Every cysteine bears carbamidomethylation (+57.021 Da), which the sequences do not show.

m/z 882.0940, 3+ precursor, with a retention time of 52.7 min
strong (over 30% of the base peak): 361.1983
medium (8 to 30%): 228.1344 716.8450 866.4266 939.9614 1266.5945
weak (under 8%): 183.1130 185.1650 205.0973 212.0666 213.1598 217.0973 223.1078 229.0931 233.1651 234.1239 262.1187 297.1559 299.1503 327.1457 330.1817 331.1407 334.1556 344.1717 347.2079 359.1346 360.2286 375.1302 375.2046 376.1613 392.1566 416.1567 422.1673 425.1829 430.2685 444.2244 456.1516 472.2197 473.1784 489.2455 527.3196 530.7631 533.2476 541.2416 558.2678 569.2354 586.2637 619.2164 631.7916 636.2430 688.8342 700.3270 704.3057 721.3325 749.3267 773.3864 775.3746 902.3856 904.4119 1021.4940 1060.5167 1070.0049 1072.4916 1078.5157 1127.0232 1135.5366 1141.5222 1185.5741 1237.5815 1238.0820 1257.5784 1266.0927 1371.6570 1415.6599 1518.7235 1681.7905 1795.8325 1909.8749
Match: IGGFNNYFWIGLSDRELEGDWR
Confidence: near certain
Alternative assignments: none
Theoretical neutral mass: 2643.2506 Da; Precursor mass error: +3.6 ppm; Cleavages seen: 16 of 21; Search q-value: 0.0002; Stretches of unproven order: G11-L12, S13-D14, L17-E18, G19-D20, W21-R22
Annotated peaks: internal GF 205.0973; b3+ 228.1344; internal NN 229.0931; internal FN-CO 234.1239; internal FN 262.1187; internal FW 334.1556; y2-NH3+ 344.1717; a4+ 347.2079; internal GDW 359.1346; y2+ 361.1983; b4+ 375.2046; internal FNN 376.1613; internal NNY 392.1566; internal NYF 425.1829; b5-NH3+ 472.2197; b5+ 489.2455; y8++ 530.7631; y4+ 533.2476; b6-NH3+ 586.2637; y10++ 631.7916; y12++ 716.8450; b7-NH3+ 749.3267; y13++ 773.3864; y6+ 775.3746; y14++ 866.4266; y7+ 904.4119; y15++ 939.9614; y16++ 1021.4940; y8+ 1060.5167; y17-NH3++ 1070.0049; y17++ 1078.5157; y18-NH3++ 1127.0232; y18++ 1135.5366; y20++ 1237.5815; y20++ 13C 1238.0820; y21-NH3++ 1257.5784; y21++ 1266.0927; y21++ 13C 1266.5945; y12-NH3+ 1415.6599

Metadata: Enzyme: trypsin. The mass spectrometer used was Q Exactive, with HCD as the fragmentation method.